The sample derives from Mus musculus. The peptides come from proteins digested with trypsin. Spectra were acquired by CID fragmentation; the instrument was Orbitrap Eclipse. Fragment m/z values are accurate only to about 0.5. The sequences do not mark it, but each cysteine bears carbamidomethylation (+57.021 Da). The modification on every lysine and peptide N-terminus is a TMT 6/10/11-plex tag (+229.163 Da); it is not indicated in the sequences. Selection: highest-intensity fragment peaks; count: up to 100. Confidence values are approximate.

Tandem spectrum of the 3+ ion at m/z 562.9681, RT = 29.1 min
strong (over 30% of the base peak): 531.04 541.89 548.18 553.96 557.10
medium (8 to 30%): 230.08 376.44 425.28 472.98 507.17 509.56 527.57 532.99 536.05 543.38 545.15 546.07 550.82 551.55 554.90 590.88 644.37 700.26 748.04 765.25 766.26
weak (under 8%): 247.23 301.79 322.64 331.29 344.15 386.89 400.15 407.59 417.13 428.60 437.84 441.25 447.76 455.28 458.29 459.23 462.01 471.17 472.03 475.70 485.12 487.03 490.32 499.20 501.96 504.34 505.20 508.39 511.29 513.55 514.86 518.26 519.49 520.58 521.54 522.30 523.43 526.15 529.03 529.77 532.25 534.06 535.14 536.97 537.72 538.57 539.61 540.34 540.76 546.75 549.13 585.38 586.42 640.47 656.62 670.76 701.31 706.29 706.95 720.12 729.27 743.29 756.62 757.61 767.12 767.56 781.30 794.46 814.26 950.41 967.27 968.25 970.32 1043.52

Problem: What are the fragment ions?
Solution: 557.10 precursor-H2O^3, 644.37 y5, 543.38 y10^2, 590.88 b9^2, 507.17 y4, 748.04 b12-H2O^2, 472.98 b7^2, 331.29 b1, 743.29 y6, 1043.52 b8

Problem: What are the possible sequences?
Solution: TRDGLTAVHCATR (almost certain)

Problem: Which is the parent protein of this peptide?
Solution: SH3 and multiple ankyrin repeat domains protein 3 (Shank3, Q4ACU6), residues 180 to 192.